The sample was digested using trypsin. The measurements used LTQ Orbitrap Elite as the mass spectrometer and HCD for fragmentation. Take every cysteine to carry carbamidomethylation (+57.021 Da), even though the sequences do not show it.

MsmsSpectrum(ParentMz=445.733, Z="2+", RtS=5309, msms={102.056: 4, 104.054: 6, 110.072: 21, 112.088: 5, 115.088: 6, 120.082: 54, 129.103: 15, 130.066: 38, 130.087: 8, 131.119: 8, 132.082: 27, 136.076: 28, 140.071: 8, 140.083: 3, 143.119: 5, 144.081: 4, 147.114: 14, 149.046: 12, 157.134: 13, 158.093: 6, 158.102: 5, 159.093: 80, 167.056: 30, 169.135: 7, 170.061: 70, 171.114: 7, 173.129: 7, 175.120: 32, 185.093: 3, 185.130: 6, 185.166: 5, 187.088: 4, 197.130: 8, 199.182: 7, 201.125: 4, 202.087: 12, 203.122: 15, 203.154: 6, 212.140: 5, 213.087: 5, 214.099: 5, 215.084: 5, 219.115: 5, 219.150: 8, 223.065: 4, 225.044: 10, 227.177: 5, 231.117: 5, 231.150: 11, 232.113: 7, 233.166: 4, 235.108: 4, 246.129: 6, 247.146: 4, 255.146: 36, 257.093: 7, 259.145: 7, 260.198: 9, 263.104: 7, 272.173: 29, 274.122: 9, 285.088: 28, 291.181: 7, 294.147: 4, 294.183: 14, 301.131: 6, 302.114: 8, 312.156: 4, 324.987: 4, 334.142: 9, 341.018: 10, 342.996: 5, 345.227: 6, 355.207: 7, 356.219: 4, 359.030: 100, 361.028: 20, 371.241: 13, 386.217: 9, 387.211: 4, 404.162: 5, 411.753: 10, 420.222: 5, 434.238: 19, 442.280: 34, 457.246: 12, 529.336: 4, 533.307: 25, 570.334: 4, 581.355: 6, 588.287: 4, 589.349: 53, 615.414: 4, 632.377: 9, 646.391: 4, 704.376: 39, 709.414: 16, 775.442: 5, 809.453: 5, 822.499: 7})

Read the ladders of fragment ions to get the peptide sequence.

The precursor has m/z 445.733 and charge 2+, which gives a neutral mass of 889.451 Da.

The y ions, taken from the C-terminus, build up from water plus a proton (19.018):
y1 175.120: +156.102 = R
y2 272.173: +97.053 = P
y3 371.241: +99.068 = V
y4 442.280: +71.039 = A
y5 589.349: +147.069 = F
y6 704.376: +115.027 = D
Spacing between the final y ion and MH+: 186.08 = W

Peptide match WDFAVPR; calc. mass 889.445 Da.

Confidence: very strong
Peaks accounted for: 175.120 -> y1, 272.173 -> y2, 371.241 -> y3, 442.280 -> y4, 589.349 -> y5, 704.376 -> y6, 302.114 -> b2, 158.093 -> y1-17, 255.146 -> y2-17, 274.122 -> a2, 334.142 -> internal-DFA, 112.088 -> Imm-R-17, 120.082 -> Imm-F, 159.093 -> Imm-W